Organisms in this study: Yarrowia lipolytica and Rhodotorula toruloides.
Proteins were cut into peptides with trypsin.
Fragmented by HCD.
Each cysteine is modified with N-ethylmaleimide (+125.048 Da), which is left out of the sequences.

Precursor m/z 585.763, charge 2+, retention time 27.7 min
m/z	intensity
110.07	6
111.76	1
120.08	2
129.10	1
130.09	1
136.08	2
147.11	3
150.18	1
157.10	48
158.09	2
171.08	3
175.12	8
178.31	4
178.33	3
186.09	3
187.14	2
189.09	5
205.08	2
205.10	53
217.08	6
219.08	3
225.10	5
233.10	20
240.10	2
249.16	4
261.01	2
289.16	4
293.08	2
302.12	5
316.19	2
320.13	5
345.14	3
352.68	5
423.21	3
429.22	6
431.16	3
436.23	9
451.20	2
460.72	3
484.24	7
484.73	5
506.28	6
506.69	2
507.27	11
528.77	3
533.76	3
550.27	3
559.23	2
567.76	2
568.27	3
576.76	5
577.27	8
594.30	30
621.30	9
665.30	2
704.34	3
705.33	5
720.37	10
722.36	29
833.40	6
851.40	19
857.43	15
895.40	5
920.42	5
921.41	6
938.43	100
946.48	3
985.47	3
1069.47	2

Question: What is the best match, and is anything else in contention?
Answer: TMSEQSAFNR
Estimated probability: 0.99

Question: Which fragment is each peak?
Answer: [(938.43, "y8"), (205.10, "a2"), (594.30, "y5"), (722.36, "y6"), (233.10, "b2"), (851.40, "y7"), (507.27, "y4"), (436.23, "y3"), (577.27, "y5-NH3"), (175.12, "y1"), (921.41, "y8-NH3"), (217.08, "internal SE"), (920.42, "y8-H2O"), (576.76, "p-H2O^2"), (189.09, "internal SE-CO"), (352.68, "y6-H2O^2"), (320.13, "b3"), (705.33, "y6-NH3"), (302.12, "b3-H2O"), (289.16, "y2"), (704.34, "y6-H2O"), (345.14, "internal SEQ"), (431.16, "b4-H2O"), (219.08, "internal MS"), (460.72, "y8-H2O^2"), (158.09, "y1-NH3"), (1069.47, "y9"), (120.08, "Imm-F")]

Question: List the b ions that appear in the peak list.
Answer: b2 and b3.